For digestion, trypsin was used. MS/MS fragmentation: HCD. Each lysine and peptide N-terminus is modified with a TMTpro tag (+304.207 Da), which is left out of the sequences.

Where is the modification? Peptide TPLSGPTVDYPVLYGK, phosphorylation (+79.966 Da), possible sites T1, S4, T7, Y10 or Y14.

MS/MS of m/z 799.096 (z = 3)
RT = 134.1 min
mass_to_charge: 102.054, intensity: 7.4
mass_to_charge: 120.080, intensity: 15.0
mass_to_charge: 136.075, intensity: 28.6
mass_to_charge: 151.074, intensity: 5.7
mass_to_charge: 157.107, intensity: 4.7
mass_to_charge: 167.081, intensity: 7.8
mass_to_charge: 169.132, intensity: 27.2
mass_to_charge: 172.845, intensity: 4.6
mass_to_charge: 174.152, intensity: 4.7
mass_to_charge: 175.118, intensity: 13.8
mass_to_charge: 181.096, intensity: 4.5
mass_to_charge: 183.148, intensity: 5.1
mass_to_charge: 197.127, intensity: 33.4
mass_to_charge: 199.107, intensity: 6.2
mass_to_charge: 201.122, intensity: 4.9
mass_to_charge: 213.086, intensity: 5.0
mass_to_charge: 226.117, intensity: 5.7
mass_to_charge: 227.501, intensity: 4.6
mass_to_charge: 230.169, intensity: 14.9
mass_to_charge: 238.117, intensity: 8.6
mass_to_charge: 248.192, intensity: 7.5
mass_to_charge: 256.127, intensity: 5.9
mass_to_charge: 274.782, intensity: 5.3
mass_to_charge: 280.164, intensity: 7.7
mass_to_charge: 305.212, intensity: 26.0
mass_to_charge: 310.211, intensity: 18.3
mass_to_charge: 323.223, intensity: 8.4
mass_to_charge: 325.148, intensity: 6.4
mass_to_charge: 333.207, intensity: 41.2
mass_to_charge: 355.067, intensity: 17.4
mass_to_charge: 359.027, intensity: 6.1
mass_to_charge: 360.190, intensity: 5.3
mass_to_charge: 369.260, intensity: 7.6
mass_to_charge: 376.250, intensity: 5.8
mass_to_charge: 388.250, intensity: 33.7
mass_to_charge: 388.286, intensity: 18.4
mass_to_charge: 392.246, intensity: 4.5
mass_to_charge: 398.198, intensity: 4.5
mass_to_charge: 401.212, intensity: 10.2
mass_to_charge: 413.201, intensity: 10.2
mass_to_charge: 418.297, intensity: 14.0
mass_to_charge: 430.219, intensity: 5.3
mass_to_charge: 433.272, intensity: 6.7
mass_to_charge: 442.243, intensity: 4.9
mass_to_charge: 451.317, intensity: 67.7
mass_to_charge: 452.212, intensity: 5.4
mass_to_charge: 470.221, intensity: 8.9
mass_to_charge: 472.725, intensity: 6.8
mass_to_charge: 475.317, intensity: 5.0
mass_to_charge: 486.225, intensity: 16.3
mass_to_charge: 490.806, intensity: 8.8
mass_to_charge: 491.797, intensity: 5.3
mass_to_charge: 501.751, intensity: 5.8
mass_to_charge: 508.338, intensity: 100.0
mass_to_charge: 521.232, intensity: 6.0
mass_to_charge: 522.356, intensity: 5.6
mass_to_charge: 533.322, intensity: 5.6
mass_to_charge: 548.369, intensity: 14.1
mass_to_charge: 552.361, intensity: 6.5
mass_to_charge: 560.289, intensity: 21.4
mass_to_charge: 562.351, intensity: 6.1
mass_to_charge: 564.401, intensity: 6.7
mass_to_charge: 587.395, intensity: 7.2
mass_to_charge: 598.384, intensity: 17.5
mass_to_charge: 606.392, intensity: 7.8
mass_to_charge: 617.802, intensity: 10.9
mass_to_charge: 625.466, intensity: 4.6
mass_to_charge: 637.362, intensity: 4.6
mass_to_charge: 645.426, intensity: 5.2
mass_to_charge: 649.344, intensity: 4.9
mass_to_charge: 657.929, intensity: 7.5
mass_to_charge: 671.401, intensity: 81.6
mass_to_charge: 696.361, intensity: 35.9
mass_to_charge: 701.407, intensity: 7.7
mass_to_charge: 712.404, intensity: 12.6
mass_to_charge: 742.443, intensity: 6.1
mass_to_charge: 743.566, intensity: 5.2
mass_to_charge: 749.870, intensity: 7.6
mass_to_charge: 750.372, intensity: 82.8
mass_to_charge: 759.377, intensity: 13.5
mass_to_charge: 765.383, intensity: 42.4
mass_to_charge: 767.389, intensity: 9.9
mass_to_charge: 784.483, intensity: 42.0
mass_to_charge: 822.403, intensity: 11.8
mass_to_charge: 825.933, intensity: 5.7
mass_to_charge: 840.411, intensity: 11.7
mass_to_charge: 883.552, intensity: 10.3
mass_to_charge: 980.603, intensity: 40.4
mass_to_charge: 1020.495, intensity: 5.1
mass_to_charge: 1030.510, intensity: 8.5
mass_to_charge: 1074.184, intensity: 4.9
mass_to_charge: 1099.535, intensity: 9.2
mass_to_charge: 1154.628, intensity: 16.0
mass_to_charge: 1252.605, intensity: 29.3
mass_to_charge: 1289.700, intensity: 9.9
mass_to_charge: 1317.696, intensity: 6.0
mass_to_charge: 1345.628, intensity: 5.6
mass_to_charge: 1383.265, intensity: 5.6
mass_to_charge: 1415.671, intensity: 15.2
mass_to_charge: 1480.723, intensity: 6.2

Take b1 at 486.225 and b3 at 696.361: this evidence fits T1 and not S4. The ions b1 at 486.225, b3 at 696.361 and b5 at 840.411 fit T1 and not T7. Placement on T1 fits b1 at 486.225, b3 at 696.361 and b9 at 1252.605; placement on Y10 does not. The position is T1, as in T[Phospho]PLSGPTVDYPVLYGK.

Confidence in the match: 0.99
Matched peaks: 136.075 is immonium Y; 169.132 is internal PV-CO; 181.096 is internal PT-H2O; 197.127 is internal PV; 199.107 is internal PT; 201.122 is internal LS; 238.117 is internal GPT-H2O; 256.127 is internal GPT; 305.212 is tag ion; 310.211 is internal PVL; 360.190 is internal YPV; 413.201 is internal PTVD; 451.317 is y1; 486.225 is b1; 490.806 is y6++; 508.338 is y2; 598.384 is b3-H3PO4; 671.401 is y3; 696.361 is b3; 742.443 is b5-H3PO4; 765.383 is b4-H2O; 784.483 is y4; 822.403 is b5-H2O; 840.411 is b5; 883.552 is y5; 980.603 is y6; 1020.495 is b7-H2O; 1154.628 is b9-H3PO4; 1252.605 is b9; 1317.696 is b10-H3PO4; 1415.671 is b10